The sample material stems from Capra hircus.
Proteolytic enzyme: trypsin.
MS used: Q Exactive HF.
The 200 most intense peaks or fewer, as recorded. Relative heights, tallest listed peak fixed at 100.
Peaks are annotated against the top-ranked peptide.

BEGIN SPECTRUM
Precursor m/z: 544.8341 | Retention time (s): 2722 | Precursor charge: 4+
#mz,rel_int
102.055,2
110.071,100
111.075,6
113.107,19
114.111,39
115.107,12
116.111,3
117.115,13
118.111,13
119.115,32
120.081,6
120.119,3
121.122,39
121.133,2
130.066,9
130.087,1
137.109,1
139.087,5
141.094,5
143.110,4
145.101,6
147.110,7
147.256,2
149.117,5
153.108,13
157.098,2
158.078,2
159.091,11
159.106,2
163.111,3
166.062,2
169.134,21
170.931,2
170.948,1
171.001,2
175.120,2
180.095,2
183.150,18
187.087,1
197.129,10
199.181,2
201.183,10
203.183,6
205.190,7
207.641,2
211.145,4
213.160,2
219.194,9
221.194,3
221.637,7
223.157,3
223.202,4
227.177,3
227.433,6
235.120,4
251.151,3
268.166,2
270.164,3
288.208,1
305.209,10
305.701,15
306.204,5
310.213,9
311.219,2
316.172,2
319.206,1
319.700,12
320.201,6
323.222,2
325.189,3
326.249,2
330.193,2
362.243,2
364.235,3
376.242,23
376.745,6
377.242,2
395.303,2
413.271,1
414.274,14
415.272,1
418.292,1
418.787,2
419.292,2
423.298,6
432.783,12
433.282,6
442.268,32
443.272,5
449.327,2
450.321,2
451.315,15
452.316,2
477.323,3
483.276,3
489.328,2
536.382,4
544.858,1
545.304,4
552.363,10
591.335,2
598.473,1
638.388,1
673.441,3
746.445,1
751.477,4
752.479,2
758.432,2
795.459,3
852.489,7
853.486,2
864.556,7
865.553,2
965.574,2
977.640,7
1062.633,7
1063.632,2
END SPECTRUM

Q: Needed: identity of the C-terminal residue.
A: Lysine [K].

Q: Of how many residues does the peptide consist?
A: 14 residues.

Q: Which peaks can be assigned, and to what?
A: {"451.315": "y1+ +K(itraq8)", "552.363": "y2+ +T", "795.459": "y4+ +GW", "852.489": "y5+ +G", "965.574": "y6+ +L", "1062.633": "y7+ +P", "442.268": "b1+ +(itraq8)-H", "221.637": "b1++", "270.164": "b2++ +P", "638.388": "b3+ +V", "319.700": "b3++", "751.477": "b4+ +L", "376.242": "b4++", "864.556": "b5+ +L", "432.783": "b5++", "977.640": "b6+ +L", "489.328": "b6++", "591.335": "y8-H2O++", "414.274": "a1+", "169.134": "int PV-CO", "183.150": "int PL-CO", "197.129": "int PV", "199.181": "int LL-CO", "211.145": "int PL", "213.160": "int VL", "227.177": "int LL", "235.120": "int HP", "251.151": "int LH", "268.166": "int PLG", "310.213": "int PVL", "364.235": "int LLH", "423.298": "int PVLL", "536.382": "int PVLLL", "673.441": "int PVLLLH", "110.071": "Imm-H", "159.091": "Imm-W", "305.209": "tag ion", "113.107": "tag reporter", "114.111": "tag reporter", "115.107": "tag reporter", "116.111": "tag reporter", "117.115": "tag reporter", "118.111": "tag reporter", "119.115": "tag reporter", "120.119": "tag reporter", "121.122": "tag reporter", "111.075": "Imm-H 13C", "311.219": "int PVL 13C", "320.201": "b3++ 13C", "376.745": "b4++ 13C", "433.282": "b5++ 13C", "443.272": "b1+ 13C", "452.316": "y1+ 13C", "752.479": "b4+ 13C", "853.486": "y5+ 13C", "865.553": "b5+ 13C", "1063.632": "y7+ 13C"}

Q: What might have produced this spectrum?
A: (itraq8)-HPVLLLHPLGGWTK(itraq8) [99%]